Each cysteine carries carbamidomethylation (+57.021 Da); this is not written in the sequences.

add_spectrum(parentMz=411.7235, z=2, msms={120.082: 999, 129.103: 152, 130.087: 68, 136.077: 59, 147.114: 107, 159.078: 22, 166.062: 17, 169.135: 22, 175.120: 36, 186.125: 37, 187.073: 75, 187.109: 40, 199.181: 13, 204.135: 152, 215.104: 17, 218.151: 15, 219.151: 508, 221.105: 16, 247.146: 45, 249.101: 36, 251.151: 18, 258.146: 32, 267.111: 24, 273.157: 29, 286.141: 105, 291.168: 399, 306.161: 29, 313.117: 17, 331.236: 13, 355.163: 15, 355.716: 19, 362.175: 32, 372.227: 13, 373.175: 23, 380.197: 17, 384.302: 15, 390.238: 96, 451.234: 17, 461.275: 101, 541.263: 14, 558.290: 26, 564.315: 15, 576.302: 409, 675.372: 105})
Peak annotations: 147.114 -> y1 | 204.135 -> y2 | 291.168 -> y3 | 390.238 -> y4 | 461.275 -> y5 | 576.302 -> y6 | 675.372 -> y7 | 247.146 -> b2 | 362.175 -> b3 | 129.103 -> y1-H2O | 130.087 -> y1-NH3 | 186.125 -> y2-H2O | 187.109 -> y2-NH3 | 273.157 -> y3-H2O | 372.227 -> y4-H2O | 558.290 -> y6-H2O | 219.151 -> a2 | 159.078 -> internal-DA-CO | 187.073 -> internal-DA | 215.104 -> internal-VD | 258.146 -> internal-AVS | 286.141 -> internal-VDA | 373.175 -> internal-DAVS | 120.082 -> imm F
Possible sequences:
#1 FVDAVSGK (confident, 99%)
Modified residues: none
Molecular formula: C37H59N9O12
Theoretical neutral mass: 821.4283 Da
Intensity explained: 89%
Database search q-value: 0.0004
Order not shown by the fragments: none

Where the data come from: The sample analysed here came from Arabidopsis thaliana. Soluble protein extracts from 6-day-old seedlings grown on plates with or without the plastid translation inhibitor lincomycin were analysed by DDA proteomics to find chloroplast transit peptide fragments. Wild type and gun1 mutants were compared; the runs here are wild type (Col-0) only. Proteolytic enzyme: trypsin. Instrument = Q Exactive.